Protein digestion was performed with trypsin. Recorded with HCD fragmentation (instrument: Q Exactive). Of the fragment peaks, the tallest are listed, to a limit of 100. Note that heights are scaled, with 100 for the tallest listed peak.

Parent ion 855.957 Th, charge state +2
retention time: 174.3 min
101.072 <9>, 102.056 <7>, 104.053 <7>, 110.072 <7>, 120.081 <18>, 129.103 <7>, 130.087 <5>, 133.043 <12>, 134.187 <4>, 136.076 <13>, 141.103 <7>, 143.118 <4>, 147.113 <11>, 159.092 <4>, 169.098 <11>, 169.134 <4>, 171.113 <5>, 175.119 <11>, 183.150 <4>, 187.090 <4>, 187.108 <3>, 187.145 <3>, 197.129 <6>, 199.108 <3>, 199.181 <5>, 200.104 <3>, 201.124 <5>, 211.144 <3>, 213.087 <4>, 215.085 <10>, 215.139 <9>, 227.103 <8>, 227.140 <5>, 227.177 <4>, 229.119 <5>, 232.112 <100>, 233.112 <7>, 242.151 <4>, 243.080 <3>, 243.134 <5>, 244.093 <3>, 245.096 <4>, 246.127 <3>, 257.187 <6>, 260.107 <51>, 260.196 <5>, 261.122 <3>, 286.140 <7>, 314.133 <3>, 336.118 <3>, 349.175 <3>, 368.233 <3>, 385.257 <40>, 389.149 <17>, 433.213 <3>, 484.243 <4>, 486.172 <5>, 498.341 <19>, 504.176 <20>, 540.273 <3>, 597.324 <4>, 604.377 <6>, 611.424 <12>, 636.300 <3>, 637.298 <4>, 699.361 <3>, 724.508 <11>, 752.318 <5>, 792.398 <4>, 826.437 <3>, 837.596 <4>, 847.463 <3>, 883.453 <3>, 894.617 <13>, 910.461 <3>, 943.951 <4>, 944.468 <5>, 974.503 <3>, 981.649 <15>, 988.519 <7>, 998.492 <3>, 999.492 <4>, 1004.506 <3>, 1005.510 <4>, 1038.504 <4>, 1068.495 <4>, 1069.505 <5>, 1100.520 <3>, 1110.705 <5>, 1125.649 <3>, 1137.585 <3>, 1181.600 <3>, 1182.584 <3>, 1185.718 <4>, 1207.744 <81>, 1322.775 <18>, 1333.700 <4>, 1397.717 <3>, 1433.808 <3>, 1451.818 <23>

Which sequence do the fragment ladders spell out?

Neutral mass 1709.899 Da (precursor m/z 855.957, 2+).

y series read C-terminus first; origin at water plus a proton (19.018):
y1 175.119: +156.101 = R
y3 385.257: +210.138 = possibly L/I + P (order not shown)
y4 498.341: +113.084 = L/I
y5 611.424: +113.083 = L/I
y6 724.508: +113.084 = L/I
y7 837.596: +113.088 = L/I
y8 894.617: +57.021 = G
y9 981.649: +87.032 = S
y11 1207.744: +226.095 = possibly E + P (order not shown)
y12 1322.775: +115.031 = D
y13 1451.818: +129.043 = E
Step from the final y ion to the whole peptide (MH+): 259.09 = possibly C(+57.02) + V, or M + Q (order not shown)

Series: b; read from: N-terminus; start: a proton (1.007):
b2 260.107: +259.100 = possibly C(+57.02) + V, or M + Q (order not shown)
b3 389.149: +129.042 = E
b4 504.176: +115.027 = D

Result: [259.100 Da]ED[226.095 Da]SGLLLL[210.138 Da]R, incomplete where a mass is shown. Any L could be I.

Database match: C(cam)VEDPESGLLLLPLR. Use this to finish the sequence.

C(cam)V accounts for the 259.100 gap (calc. 259.099).
PE accounts for the 226.095 gap (calc. 226.095).
PL accounts for the 210.138 gap (calc. 210.137).
The whole peptide comes to 1709.902 Da, against 1709.899 measured.

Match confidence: 99%
Explained peaks:
102.06: E immonium
133.04: a1
143.12: int GL-CO
171.11: int GL
175.12: y1
183.15: int LP-CO
199.11: int PE-CO
199.18: int LL-CO
201.12: int VE-CO
211.14: int LP
213.09: int DP
227.10: int PE
227.18: int LL
229.12: int VE
232.11: a2
260.11: b2
368.23: y3-NH3
385.26: y3
389.15: b3
484.24: int PESGL
486.17: b4-H2O
498.34: y4
504.18: b4
597.32: int PESGLL
604.38: y11^2+
611.42: y5
724.51: y6
837.60: y7
894.62: y8
981.65: y9
1207.74: y11
1322.78: y12
1433.81: y13-H2O
1451.82: y13